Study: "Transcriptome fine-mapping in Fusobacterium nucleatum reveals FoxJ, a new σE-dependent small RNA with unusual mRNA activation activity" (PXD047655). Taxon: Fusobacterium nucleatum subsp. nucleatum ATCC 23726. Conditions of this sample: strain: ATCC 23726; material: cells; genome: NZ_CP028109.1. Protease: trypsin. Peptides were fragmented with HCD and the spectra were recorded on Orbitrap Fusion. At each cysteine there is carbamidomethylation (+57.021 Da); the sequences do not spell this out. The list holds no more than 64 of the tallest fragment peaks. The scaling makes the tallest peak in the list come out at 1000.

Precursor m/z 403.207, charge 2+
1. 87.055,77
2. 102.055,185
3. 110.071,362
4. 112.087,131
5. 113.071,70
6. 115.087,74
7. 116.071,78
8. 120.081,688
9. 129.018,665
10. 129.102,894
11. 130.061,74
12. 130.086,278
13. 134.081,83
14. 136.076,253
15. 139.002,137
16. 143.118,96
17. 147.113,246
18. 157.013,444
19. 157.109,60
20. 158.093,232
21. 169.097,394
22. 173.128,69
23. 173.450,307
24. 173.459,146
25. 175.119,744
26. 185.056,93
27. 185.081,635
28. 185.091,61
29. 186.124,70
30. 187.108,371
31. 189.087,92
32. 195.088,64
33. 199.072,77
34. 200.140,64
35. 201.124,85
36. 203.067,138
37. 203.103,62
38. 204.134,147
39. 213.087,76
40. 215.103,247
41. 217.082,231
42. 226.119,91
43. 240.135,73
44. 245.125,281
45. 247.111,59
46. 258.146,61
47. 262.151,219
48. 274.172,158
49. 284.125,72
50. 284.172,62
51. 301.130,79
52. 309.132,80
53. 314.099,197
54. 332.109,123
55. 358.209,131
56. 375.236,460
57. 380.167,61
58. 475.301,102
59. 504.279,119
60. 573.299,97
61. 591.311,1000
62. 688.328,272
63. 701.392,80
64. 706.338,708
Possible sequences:
* VDSELSR [99%]
Modified residues: none
Formula: C32H56N10O14
Calculated mass: 804.3977 Da
Matched intensity: 41%
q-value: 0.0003
Protein match: Replication restart protein PriA (priA, D5RCE0)
Residues: 550-556
Taxon: Fusobacterium nucleatum
Neutral mass: 804.399 Da
Ion assignments: [(102.055, "immonium E"), (112.087, "immonium R-NH3"), (157.109, "y(1)-H2O"), (158.093, "y(1)-NH3"), (175.119, "y(1)"), (187.108, "a(2)"), (215.103, "b(2)"), (245.125, "y(2)-NH3"), (262.151, "y(2)"), (284.125, "b(3)-H2O"), (314.099, "int(DSE-H2O)"), (332.109, "int(DSE)"), (358.209, "y(3)-NH3"), (375.236, "y(3)"), (504.279, "y(4)"), (573.299, "y(5)-H2O"), (591.311, "y(5)"), (688.328, "y(6)-H2O"), (706.338, "y(6)")]